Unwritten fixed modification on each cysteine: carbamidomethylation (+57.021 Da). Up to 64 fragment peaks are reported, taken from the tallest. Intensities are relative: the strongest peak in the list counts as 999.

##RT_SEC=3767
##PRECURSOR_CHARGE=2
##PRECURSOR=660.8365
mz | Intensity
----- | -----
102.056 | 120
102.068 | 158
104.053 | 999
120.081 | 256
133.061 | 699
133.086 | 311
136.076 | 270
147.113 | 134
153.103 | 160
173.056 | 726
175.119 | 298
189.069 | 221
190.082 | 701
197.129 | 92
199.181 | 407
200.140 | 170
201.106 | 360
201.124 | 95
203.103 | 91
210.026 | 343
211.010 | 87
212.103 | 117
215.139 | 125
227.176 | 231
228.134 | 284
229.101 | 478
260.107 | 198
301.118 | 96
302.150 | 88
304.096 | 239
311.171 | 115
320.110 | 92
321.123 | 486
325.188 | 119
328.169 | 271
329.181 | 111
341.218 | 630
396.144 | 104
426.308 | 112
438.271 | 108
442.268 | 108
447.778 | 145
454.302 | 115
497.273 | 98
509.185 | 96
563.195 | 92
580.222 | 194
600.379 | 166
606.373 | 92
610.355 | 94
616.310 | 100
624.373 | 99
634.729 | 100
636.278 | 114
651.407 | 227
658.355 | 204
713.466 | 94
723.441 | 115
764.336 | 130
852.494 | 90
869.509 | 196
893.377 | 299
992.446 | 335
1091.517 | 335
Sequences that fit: {"IINITSVAGMMGN": 0.99}
Chemical formula: C55H97N15O18S2 | Theoretical neutral mass: 1319.6577 Da | Precursor error: +0.5 ppm | Protein: 3-oxoacyl-[acyl-carrier-protein] reductase (fabG, P73574) | Protein positions: 138-150 | Species: Synechocystis sp. | Observed mass: 1319.658 Da | Termini: one end was not made by the enzyme
Labelled peaks:
y1 +N	133.06
y2 +G	190.08
y3 +M	321.12
y5 +GM	509.19
y6 +A	580.22
b2 +II	227.18
b3 +N	341.22
b4 +I	454.30
b9	869.51
y2-NH3	173.06
y3-NH3	304.10
y6-NH3	563.20
b6-H2O	624.37
b7-H2O	723.44
a2	199.18
a4	426.31
int GM	189.07
int IT-H2O	197.13
int IN-CO	200.14
int IT	215.14
int IN	228.13
int AGM	260.11
int NIT-H2O	311.17
int GMM	320.11
int NIT	329.18
int INIT	442.27
Imm-M	104.05

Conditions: Sampled organism(s): Synechocystis sp. PCC 6803 substr. GT-I. Experimental condition: strain: PCC 6803 substrain GT-I; material: cells; medium: BG-11; setting: turbidostat photobioreactor, artificial day-night light regime, 7% CO2. The proteins underwent trypsin digestion. The mass spectrometer used was Q Exactive HF, with HCD as the fragmentation method.